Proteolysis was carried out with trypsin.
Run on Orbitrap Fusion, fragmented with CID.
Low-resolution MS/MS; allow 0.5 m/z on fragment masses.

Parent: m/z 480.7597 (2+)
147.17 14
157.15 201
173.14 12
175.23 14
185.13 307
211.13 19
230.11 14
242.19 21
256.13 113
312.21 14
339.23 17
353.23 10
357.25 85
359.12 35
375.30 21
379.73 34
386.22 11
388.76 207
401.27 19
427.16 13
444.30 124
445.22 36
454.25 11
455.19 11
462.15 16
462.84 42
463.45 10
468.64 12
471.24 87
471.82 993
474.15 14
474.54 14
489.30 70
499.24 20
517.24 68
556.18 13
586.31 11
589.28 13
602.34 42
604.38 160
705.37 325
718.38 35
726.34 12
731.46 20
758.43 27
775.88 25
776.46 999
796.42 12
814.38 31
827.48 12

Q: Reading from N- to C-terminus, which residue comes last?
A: Lysine, symbol K.

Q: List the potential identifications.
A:
- ALATC[Carbamidomethyl]PSLK: near certain, 99%

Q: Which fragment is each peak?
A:
- 157.15: a2
- 185.13: b2
- 242.19: y2-H2O
- 256.13: b3
- 357.25: b4
- 379.73: y7-H2O^2
- 388.76: y7^2
- 444.30: y4
- 471.82: p-H2O^2
- 489.30: a5
- 499.24: b5-H2O
- 517.24: b5
- 604.38: y5
- 705.37: y6
- 758.43: y7-H2O
- 776.46: y7
- 814.38: b8

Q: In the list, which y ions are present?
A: y4, y5, y6 and y7.

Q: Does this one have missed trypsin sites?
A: It has none.

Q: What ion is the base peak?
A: The ion y7 accounts for m/z 776.46: the last 7 residues (ATCPSLK), charge 1+.